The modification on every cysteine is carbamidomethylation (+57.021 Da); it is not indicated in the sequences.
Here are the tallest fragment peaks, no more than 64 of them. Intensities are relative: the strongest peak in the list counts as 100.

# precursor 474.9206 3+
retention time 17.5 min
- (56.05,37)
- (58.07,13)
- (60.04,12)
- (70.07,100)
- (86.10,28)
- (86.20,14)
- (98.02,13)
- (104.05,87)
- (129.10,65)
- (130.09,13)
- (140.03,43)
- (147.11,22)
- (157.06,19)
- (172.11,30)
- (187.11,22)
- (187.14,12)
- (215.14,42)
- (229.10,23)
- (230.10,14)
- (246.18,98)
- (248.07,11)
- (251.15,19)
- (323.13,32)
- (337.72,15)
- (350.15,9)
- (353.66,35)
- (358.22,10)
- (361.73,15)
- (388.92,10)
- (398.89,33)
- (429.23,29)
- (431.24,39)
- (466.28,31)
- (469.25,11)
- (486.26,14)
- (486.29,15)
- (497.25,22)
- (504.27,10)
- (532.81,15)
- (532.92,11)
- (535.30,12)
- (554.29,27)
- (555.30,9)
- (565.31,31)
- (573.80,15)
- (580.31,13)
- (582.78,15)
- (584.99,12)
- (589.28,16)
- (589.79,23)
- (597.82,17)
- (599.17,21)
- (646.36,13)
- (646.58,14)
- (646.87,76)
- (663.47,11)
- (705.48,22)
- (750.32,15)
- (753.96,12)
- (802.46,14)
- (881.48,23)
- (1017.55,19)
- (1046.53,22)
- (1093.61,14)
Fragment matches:
ion	m/z
y1	147.11
y2	246.18
y10^2	597.82
y11^2	646.36
b2	229.10
b6	750.32
b10^2	589.28
y1-18	129.10
y1-17	130.09
precursor-17^3	469.25
Imm-P	70.07
Imm-L/I	86.10
Imm-M	104.05
b10^2 iso1	589.79
Possible peptides:
  MPMKFDAKIDVK (highly likely)
Monoisotopic mass: 1421.7411 Da; Precursor error: -0.8 ppm; Explained intensity: 34%; Bonds covered: 5 of 11

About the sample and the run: Cleaved with trypsin. Acquired with CID fragmentation.